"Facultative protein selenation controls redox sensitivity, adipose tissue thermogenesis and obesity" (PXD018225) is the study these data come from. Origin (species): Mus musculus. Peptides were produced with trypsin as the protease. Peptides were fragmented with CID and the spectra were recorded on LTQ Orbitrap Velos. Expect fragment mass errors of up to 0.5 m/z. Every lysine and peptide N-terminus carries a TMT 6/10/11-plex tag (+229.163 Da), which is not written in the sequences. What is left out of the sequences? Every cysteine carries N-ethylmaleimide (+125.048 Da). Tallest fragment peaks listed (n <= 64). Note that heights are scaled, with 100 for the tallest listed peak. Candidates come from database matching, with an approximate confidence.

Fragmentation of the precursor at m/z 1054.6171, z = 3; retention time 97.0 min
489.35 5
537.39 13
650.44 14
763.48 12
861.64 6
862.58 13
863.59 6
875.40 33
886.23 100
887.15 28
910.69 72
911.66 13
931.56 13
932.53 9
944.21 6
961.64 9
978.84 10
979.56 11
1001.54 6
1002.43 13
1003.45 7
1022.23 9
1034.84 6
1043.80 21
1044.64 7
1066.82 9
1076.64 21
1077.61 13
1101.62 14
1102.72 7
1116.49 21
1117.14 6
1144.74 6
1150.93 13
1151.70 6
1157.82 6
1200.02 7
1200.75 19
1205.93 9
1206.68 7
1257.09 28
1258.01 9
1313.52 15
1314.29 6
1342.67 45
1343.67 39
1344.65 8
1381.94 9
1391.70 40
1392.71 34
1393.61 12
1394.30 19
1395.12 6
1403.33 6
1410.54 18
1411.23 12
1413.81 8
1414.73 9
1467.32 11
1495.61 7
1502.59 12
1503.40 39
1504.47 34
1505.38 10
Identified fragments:
489.35: y2
537.39: b3
650.44: b4
763.48: b5
862.58: b6
863.59: b6 13C
875.40: b12 2+
886.23: y11 2+
910.69: b13 2+
931.56: y5
932.53: y5 13C
961.64: b7
979.56: y13 2+
1043.80: y14 2+
1066.82: b16 2+
1076.64: b8
1077.61: b8 13C
1116.49: b17 2+
1144.74: y7
1150.93: y16 2+
1157.82: b18-H2O 2+
1200.02: y17 2+
1257.09: y18 2+
1313.52: y19 2+
1342.67: y9
1343.67: y9 13C
1381.94: y20 2+
1391.70: b11
1392.71: b11 13C
1410.54: y21 2+
1413.81: y10
1414.73: y10 13C
Peptide call: LGHILVVDEADKAPTNVTCILK (very strong)
Calculated monoisotopic mass: 3160.8138 Da
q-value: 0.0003
Protein: von Willebrand factor A domain-containing protein 8 (Vwa8, Q8CC88)
Neutral mass: 3160.829 Da